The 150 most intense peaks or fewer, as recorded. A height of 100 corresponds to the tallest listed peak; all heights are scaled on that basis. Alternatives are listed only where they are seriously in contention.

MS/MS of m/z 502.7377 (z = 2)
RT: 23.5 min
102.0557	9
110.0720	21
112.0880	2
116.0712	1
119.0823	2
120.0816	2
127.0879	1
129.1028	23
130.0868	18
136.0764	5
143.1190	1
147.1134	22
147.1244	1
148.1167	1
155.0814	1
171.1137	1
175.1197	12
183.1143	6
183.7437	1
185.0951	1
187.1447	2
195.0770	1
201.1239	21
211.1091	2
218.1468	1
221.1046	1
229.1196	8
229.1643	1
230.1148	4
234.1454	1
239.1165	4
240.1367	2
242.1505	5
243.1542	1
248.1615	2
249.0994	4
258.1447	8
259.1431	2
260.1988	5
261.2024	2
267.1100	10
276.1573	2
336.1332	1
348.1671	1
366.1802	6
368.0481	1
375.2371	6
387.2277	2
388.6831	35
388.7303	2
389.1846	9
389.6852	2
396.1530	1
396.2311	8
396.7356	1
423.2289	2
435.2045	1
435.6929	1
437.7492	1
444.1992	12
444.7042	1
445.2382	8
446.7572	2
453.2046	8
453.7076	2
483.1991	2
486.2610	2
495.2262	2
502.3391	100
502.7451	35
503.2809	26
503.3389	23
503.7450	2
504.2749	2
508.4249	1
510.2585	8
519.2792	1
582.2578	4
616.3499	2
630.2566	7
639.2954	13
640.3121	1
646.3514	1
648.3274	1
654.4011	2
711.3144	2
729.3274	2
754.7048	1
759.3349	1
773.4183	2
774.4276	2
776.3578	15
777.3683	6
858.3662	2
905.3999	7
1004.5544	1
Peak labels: immonium E 102.0557; immonium H 110.0720; immonium F 120.0816; y1-H2O 129.1028; y1-NH3 130.0868; y1 147.1134; y1 13C 148.1167; a2 201.1239; b2-H2O 211.1091; b2 229.1196; int(EH-CO) 239.1165; int(EH-H2O) 249.0994; y2-H2O 258.1447; int(EH) 267.1100; y2 276.1573; b3-H2O 348.1671; b3 366.1802; y6^2 388.6831; y6^2 13C 389.1846; y6^2 13C2 389.6852; int(EHE) 396.1530; y3 423.2289; y7-H2O^2 444.1992; y7-H2O^2 13C 444.7042; y7^2 453.2046; y7^2 13C 453.7076; b4 495.2262; y4 510.2585; b5 582.2578; y5 639.2954; b6-H2O 711.3144; b6 729.3274; y6-NH3 759.3349; y6 776.3578; y6 13C 777.3683; b7 858.3662; y7 905.3999
Putative peptide: VEHESFEK - 0.90
Elemental formula: C44H65N11O16
Monoisotopic mass: 1003.4611 Da
Error: -0.2 ppm
Matched intensity: 48%
From protein: Poliovirus receptor (PVR, P15151)
Organism: Homo sapiens
Precursor neutral mass: 1003.461 Da
Residues the ladder does not order: none

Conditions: Biological source: Homo sapiens. Experimental condition: material: cell line; strain: IGROV1. The proteins underwent trypsin digestion. Spectra were acquired by HCD fragmentation.